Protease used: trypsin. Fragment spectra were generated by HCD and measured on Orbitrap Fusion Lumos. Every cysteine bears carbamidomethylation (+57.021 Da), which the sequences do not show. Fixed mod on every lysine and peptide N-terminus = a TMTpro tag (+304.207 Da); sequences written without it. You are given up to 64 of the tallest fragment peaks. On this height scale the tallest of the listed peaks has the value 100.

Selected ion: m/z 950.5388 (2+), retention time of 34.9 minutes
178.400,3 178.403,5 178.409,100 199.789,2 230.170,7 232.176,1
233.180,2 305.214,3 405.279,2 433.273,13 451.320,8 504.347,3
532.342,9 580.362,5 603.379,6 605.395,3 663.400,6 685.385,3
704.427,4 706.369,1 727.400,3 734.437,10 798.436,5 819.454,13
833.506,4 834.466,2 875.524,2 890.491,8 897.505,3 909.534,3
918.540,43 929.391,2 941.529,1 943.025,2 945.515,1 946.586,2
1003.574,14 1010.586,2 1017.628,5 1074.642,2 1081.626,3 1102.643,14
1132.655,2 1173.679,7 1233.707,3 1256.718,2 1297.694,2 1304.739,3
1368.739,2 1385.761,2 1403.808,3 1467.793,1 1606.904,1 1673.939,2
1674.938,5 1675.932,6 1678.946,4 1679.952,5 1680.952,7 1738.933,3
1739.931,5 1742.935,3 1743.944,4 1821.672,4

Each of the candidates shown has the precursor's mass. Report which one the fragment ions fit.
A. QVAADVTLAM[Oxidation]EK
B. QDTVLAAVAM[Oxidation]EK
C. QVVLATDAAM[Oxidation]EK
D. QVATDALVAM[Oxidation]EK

Result: D, QVATDALVAM[Oxidation]EK. Matched ions (b and y): 12 for A, 10 for B, 10 for C and 19 for D.

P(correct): 99%
Annotation:
* 305.21 = whole tag
* 405.28 = a1
* 433.27 = b1
* 451.32 = y1
* 504.35 = a2
* 532.34 = b2
* 580.36 = y2
* 603.38 = b3
* 663.40 = y3-CH4SO
* 704.43 = b4
* 727.40 = y3
* 734.44 = y4-CH4SO
* 798.44 = y4
* 819.45 = b5
* 833.51 = y5-CH4SO
* 890.49 = b6
* 897.51 = y5
* 918.54 = prec-CH4SO++
* 941.53 = prec-H2O++
* 946.59 = y6-CH4SO
* 1003.57 = b7
* 1010.59 = y6
* 1017.63 = y7-CH4SO
* 1074.64 = a8
* 1081.63 = y7
* 1102.64 = b8
* 1132.66 = y8-CH4SO
* 1173.68 = b9
* 1233.71 = y9-CH4SO
* 1256.72 = b10-CH4SO
* 1297.69 = y9
* 1304.74 = y10-CH4SO
* 1368.74 = y10
* 1385.76 = b11-CH4SO
* 1403.81 = y11-CH4SO
* 1467.79 = y11